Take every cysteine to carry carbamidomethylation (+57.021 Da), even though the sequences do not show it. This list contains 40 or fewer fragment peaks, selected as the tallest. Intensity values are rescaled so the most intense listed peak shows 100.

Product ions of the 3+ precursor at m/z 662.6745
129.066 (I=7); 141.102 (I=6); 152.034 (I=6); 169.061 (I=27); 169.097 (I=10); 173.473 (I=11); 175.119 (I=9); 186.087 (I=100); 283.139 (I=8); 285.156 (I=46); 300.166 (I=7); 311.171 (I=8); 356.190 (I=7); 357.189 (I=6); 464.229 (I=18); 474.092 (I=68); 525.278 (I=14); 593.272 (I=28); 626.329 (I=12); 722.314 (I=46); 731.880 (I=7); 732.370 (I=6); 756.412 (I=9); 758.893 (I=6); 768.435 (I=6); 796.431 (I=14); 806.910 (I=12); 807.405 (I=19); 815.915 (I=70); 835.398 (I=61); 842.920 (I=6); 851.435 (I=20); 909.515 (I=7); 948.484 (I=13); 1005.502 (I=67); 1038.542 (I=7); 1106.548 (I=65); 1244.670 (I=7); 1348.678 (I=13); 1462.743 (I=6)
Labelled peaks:
  175.119 y1
  464.229 y4
  593.272 y5
  722.314 y6
  835.398 y7
  948.484 y8
  1005.502 y9
  1106.548 y10
  1348.678 y11
  1462.743 y12
  731.880 y12(2+)
  815.915 y14(2+)
  851.435 y15(2+)
  186.087 b2
  285.156 b3
  356.190 b4
  1038.542 b10
  806.910 y14-H2O(2+)
  807.405 y14-NH3(2+)
  842.920 y15-NH3(2+)
  169.061 b2-NH3
  141.102 AP-CO internal
  169.097 AP internal
  283.139 PAN internal
  357.189 NK(gg) internal
  525.278 PANK(gg) internal
  626.329 PANK(gg)T internal
Possible identities:
  GQVAPANK(gg)TGILEESMAR (confidence 0.99)
Mods: a diglycine remnant of ubiquitin on K8; Elemental formula: C82H140N26O29S; Calculated monoisotopic mass: 1985.0000 Da; Explained intensity: 81%; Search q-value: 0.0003; Protein: Synaptopodin (Synpo, Q8CC35); Position in protein: 587-604

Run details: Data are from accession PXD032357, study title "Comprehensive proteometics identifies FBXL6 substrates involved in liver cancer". Source organism: Mus musculus. The study asks how FBXL6 overexpression in hepatocytes drives hepatocellular carcinoma by profiling ubiquitinated proteins. Liver tissues were compared: normal liver, tumour-adjacent tissue and HCC tumours from Fbxl6 LSL;Alb-Cre and Alb-Cre mice, with two replicates per tissue group. Conditions of this sample: material: liver tissue; health: hepatocellular carcinoma. Enzymatic digestion was performed using trypsin. Peptides were fragmented with HCD and the spectra were recorded on Orbitrap Fusion.